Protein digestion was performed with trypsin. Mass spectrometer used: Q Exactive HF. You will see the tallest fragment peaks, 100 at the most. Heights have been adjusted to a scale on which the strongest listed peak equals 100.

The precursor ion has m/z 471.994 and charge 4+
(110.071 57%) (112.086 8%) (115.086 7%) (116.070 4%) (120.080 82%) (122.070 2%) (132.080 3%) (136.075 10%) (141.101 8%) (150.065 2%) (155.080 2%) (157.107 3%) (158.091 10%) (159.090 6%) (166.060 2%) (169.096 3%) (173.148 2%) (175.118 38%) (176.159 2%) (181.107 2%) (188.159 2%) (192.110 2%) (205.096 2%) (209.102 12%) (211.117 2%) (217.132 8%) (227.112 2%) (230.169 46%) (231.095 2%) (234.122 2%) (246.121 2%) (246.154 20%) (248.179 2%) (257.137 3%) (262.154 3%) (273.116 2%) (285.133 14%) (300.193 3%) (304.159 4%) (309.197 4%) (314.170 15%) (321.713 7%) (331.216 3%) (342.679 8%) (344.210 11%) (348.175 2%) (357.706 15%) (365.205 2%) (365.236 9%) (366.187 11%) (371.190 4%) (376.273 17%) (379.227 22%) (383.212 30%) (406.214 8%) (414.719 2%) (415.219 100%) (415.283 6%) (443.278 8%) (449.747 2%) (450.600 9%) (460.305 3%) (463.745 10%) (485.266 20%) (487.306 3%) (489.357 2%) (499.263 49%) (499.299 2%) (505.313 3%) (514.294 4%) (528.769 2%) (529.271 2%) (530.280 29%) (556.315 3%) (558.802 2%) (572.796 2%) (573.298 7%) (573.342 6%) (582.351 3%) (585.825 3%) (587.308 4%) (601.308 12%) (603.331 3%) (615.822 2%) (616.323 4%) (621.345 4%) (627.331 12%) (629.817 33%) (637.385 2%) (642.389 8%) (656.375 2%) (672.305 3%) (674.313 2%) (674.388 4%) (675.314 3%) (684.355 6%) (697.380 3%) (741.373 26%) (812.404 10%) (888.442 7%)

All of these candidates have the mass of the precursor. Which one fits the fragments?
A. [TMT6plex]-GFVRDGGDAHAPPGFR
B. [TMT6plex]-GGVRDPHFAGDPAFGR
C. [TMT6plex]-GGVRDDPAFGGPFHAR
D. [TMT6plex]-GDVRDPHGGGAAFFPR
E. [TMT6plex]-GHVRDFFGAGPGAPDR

C, namely [TMT6plex]-GGVRDDPAFGGPFHAR.

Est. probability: 0.99
Peaks accounted for: [(415.219, "b(6)++"), (120.080, "immonium F"), (110.071, "immonium H"), (499.263, "b(8)++"), (230.169, "cleaved tag"), (175.118, "y(1)+"), (629.817, "b(11)++"), (383.212, "y(3)+"), (530.280, "y(4)+"), (741.373, "y(7)+"), (246.154, "y(2)+"), (314.170, "y(5)++"), (357.706, "b(5)++"), (285.133, "int FH"), (601.308, "b(10)++"), (627.331, "y(5)+"), (209.102, "int HA"), (344.210, "b(2)+"), (366.187, "y(3)-NH3+"), (463.745, "b(7)++"), (158.091, "y(1)-NH3+"), (812.404, "b(6)-NH3+"), (443.278, "b(3)+"), (112.086, "immonium R-NH3"), (141.101, "int PA-CO"), (342.679, "y(6)++"), (406.214, "b(6)-H2O++"), (888.442, "y(8)+"), (684.355, "y(6)+"), (415.283, "a(3)+"), (371.190, "y(7)++"), (697.380, "b(5)-NH3+"), (582.351, "b(4)-NH3+"), (300.193, "b(4)++"), (169.096, "int PA"), (257.137, "int FH-CO"), (157.107, "y(1)-H2O+"), (181.107, "int HA-CO"), (529.271, "y(10)++ isotope"), (528.769, "y(10)++"), (192.110, "y(3)++"), (365.205, "y(3)-H2O+"), (572.796, "b(9)++"), (155.080, "int GP"), (205.096, "int FG")]